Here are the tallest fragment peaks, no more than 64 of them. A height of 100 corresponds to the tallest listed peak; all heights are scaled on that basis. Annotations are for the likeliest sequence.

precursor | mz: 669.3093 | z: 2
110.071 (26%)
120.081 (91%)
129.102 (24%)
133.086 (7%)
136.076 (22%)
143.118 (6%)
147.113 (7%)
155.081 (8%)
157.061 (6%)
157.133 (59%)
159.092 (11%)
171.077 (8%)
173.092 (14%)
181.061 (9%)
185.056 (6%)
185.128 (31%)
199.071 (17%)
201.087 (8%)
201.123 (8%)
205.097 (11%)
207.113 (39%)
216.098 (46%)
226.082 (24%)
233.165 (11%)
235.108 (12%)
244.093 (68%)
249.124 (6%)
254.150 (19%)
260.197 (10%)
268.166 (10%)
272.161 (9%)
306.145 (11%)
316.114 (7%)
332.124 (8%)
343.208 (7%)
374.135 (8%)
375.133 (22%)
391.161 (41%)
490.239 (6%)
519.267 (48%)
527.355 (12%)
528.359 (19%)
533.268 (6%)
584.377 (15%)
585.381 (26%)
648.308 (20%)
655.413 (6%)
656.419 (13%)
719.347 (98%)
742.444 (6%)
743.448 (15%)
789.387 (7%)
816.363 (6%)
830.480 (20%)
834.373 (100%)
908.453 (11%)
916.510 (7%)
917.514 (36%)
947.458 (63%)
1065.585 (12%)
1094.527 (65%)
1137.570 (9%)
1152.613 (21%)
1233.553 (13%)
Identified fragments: 205.097 [y1] | 306.145 [y2] | 519.267 [y4] | 648.308 [y5] | 719.347 [y6] | 834.373 [y7] | 947.458 [y8] | 1094.527 [y9] | 244.093 [b2] | 391.161 [b3] | 816.363 [y7-H2O] | 226.082 [b2-H2O] | 374.135 [b3-NH3] | 216.098 [a2] | 173.092 [internal AE-CO] | 201.087 [internal AE] | 316.114 [internal DAE] | 120.081 [immonium F] | 159.092 [immonium W]
Putative peptide: NEFLDAEGRTW
Match probability: 0.99
Modifications: none
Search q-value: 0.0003
Precursor neutral mass: 1336.604 Da

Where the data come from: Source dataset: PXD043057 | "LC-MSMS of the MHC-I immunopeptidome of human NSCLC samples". Organism: Homo sapiens. The sample: material: lung tumor tissue; clinical group: non-small cell lung carcinoma; extract: MHC class I immunoprecipitation (W6/32), eluted peptides. Enzyme field: none; sample not digested. MS instrument: orbitrap.